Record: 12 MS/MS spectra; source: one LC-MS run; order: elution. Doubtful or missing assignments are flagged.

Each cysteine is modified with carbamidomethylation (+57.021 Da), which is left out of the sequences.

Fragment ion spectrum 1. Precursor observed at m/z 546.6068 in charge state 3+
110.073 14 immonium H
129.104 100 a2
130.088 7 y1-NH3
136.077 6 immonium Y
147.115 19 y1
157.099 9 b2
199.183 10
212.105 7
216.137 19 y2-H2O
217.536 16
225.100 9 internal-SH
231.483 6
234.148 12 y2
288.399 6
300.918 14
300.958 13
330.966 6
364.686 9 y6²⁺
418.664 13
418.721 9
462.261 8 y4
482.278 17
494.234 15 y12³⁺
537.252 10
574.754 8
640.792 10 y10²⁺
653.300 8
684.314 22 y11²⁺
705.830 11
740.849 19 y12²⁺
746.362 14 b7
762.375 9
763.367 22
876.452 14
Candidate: GVISHHDYHEEVSK picked at isotope +1
Confidence: firm, 99%
Other candidates: nothing close
Mods: none
Calculated mass: 1635.7641 Da
Matched intensity: 60%
Bond coverage: 8 of 13

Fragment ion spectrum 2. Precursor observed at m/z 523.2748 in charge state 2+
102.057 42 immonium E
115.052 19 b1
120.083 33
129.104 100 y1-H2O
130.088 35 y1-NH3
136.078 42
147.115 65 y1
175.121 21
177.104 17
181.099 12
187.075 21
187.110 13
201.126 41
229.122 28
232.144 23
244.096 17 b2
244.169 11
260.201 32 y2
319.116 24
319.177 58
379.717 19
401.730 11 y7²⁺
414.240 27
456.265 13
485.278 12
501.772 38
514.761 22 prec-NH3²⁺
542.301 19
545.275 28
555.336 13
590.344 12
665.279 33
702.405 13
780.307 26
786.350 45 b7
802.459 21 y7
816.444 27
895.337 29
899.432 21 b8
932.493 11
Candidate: [Carbamyl]-AEAARDELK
Confidence: good, 85%
Other candidates: anything else - speculative, 15%
Mods: carbamylation on the N-terminus
Calculated mass: 1044.5200 Da
Matched intensity: 39%
Bond coverage: 4 of 8
Protein match: Chaperone protein DnaK (dnaK, A0A1D2KP24)

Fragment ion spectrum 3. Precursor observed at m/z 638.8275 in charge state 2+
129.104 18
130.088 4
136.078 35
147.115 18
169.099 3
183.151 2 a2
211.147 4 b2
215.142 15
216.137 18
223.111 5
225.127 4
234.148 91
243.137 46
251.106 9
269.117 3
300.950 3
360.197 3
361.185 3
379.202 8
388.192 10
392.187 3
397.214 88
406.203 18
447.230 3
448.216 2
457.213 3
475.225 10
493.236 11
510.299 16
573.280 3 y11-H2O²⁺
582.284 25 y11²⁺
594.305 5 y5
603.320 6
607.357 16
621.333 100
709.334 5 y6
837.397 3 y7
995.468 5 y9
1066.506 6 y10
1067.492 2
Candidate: IPAGTQN[Deamidated]GTNFR
Confidence: good, 90%
Other candidates: nothing close
Mods: deamidation on N7
Calculated mass: 1275.6208 Da
Matched intensity: 9%
Bond coverage: 6 of 11
Protein match: Chaperone protein DnaJ (dnaJ, A0A1D2LEQ7)

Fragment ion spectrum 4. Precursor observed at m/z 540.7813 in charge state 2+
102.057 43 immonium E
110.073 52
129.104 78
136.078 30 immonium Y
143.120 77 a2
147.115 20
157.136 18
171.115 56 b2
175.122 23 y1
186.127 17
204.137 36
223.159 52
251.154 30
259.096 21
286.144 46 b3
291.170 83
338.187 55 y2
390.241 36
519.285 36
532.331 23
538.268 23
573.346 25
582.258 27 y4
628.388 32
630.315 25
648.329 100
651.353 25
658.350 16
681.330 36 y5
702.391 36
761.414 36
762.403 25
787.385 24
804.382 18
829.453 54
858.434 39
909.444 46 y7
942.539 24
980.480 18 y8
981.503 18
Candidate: VADLVEDYR picked at isotope +1
Confidence: firm, 99%
Other candidates: nothing close
Mods: none
Calculated mass: 1078.5295 Da
Matched intensity: 31%
Bond coverage: 7 of 8

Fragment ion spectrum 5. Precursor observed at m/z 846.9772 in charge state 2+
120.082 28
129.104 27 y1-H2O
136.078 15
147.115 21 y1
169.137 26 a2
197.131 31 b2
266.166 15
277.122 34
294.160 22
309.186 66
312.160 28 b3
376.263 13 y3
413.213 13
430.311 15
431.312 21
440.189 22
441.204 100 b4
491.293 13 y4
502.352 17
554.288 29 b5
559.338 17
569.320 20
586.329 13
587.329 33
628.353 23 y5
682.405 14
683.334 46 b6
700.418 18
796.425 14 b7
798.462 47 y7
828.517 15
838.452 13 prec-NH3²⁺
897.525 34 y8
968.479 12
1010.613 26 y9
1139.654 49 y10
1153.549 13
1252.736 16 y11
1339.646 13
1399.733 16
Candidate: [Delta:H(2)C(2)]-VADEIEIVGIHDTKK
Confidence: good, 90%
Other candidates: nothing close
Mods: an acetaldehyde adduct on the N-terminus
Calculated mass: 1691.9094 Da
Matched intensity: 55%
Bond coverage: 11 of 14
Protein match: Elongation factor Tu (tuf, A0A1D2KGU1)

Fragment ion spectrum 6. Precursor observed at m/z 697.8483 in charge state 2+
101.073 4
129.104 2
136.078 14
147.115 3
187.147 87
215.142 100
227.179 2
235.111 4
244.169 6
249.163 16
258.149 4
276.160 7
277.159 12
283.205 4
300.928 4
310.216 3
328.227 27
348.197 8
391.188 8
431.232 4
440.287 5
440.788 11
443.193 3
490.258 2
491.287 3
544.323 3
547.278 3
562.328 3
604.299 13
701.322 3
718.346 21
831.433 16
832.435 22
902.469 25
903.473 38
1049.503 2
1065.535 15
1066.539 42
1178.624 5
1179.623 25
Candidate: unassigned

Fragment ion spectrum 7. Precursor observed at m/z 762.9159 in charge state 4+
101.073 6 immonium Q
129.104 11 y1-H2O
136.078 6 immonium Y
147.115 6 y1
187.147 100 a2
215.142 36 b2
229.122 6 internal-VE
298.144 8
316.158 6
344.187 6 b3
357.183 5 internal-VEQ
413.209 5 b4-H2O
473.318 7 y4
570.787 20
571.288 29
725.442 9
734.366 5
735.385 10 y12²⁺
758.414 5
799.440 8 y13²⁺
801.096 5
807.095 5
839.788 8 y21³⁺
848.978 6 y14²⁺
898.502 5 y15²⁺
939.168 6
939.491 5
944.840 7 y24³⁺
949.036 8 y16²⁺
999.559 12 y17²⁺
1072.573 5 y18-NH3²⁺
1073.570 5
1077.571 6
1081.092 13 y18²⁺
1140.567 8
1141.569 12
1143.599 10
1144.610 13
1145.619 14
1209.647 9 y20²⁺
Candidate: TIESVVEQYTTVVKPMHNQFIEPTKK picked at isotope +2
Confidence: good, 90%
Other candidates: nothing close
Mods: none
Calculated mass: 3045.5845 Da
Matched intensity: 62%
Bond coverage: 13 of 25
Protein match: Uridine kinase (udk, A0A1D2KAC8)

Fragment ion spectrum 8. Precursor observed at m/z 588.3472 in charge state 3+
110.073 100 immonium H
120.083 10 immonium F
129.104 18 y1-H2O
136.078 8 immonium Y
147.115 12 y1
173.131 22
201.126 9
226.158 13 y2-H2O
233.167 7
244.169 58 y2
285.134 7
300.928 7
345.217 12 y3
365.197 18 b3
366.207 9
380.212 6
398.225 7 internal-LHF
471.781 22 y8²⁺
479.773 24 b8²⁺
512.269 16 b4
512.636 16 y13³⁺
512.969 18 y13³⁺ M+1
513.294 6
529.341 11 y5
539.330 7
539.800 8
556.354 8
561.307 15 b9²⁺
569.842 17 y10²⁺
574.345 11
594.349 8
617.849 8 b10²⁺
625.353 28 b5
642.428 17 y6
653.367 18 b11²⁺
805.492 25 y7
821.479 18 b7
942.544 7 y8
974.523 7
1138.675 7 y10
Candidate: [Carbamyl]-ALHFLPVHYIAITPK
Confidence: fair, 80%
Other candidates: anything else - speculative, 20%

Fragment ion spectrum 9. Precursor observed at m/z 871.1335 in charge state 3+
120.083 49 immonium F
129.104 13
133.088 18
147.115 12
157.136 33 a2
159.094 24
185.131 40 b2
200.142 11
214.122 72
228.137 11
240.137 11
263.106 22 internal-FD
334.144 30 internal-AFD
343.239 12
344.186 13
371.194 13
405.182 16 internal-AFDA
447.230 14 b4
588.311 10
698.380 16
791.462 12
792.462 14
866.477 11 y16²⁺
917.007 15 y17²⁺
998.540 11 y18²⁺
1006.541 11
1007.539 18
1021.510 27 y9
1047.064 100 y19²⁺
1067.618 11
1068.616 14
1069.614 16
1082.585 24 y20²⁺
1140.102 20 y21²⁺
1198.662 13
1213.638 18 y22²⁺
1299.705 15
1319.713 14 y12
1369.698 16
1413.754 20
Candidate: LAFDAPYTGELLGLKGPYLEASER picked at isotope +1
Confidence: good, 90%
Other candidates: nothing close
Mods: none
Calculated mass: 2609.3377 Da
Matched intensity: 53%
Bond coverage: 9 of 23

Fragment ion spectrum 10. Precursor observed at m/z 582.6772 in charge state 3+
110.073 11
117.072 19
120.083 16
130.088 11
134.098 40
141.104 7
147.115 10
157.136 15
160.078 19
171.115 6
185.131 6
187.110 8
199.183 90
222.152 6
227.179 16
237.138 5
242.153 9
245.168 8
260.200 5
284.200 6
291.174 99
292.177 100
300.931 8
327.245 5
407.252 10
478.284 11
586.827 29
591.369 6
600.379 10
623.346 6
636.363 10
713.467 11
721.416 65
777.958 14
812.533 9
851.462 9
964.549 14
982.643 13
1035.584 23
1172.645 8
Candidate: unassigned

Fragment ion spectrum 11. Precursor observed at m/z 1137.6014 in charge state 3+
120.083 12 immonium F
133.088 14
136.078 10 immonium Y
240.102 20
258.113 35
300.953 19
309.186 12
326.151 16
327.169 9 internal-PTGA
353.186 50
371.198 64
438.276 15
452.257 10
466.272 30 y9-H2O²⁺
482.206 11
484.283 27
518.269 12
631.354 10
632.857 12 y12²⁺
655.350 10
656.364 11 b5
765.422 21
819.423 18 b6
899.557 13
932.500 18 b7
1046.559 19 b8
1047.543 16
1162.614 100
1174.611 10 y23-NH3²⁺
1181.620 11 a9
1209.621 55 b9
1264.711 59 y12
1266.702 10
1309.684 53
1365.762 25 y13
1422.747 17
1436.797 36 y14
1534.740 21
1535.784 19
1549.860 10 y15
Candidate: RAEWLYLNYPNN[Deamidated]PTGAIATPAFFAETVALAK
Confidence: speculative, 30%
Other candidates: RAEWLYLNYPNNPTGAIATPAFFAETVALAK picked at isotope +1 - speculative, 30%; RAEWLYLNYPN[Deamidated]NPTGAIATPAFFAETVALAK - speculative, 25%
Deamidation and a 13C precursor both add about 1 Da.

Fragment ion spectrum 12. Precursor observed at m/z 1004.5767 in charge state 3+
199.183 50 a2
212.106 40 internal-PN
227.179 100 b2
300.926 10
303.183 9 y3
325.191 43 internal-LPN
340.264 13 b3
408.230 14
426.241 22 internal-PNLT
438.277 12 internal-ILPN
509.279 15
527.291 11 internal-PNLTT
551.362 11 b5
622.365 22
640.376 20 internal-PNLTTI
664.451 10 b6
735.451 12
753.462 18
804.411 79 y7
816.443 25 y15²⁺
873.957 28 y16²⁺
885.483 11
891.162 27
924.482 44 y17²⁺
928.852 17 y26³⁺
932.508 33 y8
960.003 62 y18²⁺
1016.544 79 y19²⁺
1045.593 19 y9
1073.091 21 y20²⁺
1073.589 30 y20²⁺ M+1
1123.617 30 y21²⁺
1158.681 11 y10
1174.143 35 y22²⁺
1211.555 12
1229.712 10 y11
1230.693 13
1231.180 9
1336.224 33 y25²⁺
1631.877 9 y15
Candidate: LILPNLTTILATN[Deamidated]GDVMALIKPQFEAGR picked at isotope +1
Confidence: good, 90%
Other candidates: nothing close
Mods: deamidation on N13
Calculated mass: 3009.6573 Da
Matched intensity: 85%
Bond coverage: 17 of 27
Protein match: Putative 2'-O-ribose RNA methyltransferase (yqxC, A0A1D2JWQ7)

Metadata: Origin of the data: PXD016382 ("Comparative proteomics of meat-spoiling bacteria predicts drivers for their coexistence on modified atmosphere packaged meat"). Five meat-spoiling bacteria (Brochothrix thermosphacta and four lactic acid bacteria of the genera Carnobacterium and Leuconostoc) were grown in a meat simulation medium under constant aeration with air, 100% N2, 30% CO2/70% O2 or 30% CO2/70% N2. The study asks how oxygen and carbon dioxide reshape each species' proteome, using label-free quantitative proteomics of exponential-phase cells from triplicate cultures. Recorded for this sample: material: bacterial cells; medium: meat simulation medium; time: exponential growth phase. Proteolytic enzyme: trypsin. Recorded with HCD fragmentation (instrument: Q Exactive HF-X).